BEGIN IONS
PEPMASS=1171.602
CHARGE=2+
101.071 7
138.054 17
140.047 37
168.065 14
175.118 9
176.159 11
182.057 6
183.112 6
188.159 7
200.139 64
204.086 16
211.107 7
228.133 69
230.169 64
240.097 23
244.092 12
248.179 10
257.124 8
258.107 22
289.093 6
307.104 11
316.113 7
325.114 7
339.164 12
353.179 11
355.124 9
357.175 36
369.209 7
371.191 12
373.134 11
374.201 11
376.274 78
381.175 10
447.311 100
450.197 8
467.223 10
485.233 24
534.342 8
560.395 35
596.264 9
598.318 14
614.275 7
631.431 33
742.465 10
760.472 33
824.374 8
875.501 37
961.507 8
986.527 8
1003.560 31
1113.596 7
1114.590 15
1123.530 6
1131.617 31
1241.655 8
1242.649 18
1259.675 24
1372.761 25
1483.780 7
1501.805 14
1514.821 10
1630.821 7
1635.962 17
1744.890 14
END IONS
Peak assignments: [(376.274, "y1 +K[TMT6plex]"), (447.311, "y2 +A"), (560.395, "y3 +I"), (631.431, "y4 +A"), (760.472, "y5 +E"), (875.501, "y6 +D"), (1003.560, "y7 +Q"), (1131.617, "y8 +Q"), (1259.675, "y9 +Q"), (1372.761, "y10 +L"), (1501.805, "y11 +E"), (1744.890, "y13 +NE"), (1114.590, "y17^2"), (228.133, "b2 +NI"), (357.175, "b3 +E"), (485.233, "b4 +Q"), (598.318, "b5 +L"), (742.465, "y5-18"), (986.527, "y7-17"), (1113.596, "y8-18"), (1241.655, "y9-18"), (1242.649, "y9-17"), (1483.780, "y11-18"), (211.107, "b2-17"), (339.164, "b3-18"), (467.223, "b4-18"), (824.374, "b7-17"), (200.139, "a2"), (240.097, "EQ-18 internal"), (244.092, "NE internal"), (257.124, "QQ internal"), (258.107, "EQ internal"), (316.113, "DEA internal"), (353.179, "IEQ-18 internal"), (355.124, "NEE-18 internal"), (371.191, "IEQ internal"), (373.134, "NEE internal"), (101.071, "immonium Q"), (230.169, "cleaved tag")]
Rank 1: NIEQLNEELQQQDEAIAK[TMT6plex] [99%]
Mods: a TMT 6/10/11-plex tag on K18 | Molecular formula: C96[13C]4H165N26[15N]O37 | Theoretical neutral mass: 2341.1964 Da | Backbone bonds with an ion: 16 of 17 | Protein match: Myosin motor domain-containing protein (NEMVEDRAFT_v1g60683, A7RUF8) | Location: 256-273 | Observed mass: 2341.189 Da | Residues whose order the peaks leave open: N6-E7

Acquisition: The biological material was derived from Nematostella vectensis. The study defines the extracellular matrix proteome (matrisome) of the sea anemone Nematostella vectensis and how it changes across life stages. Decellularized mesoglea from planula larvae (3 dpf), primary polyps (10 dpf) and adults was analysed in biological triplicates by TMT9plex quantitative proteomics with high pH fractionation. Recorded for this sample: material: decellularized mesoglea (extracellular matrix). Proteolysis: trypsin. Data were collected on Q Exactive.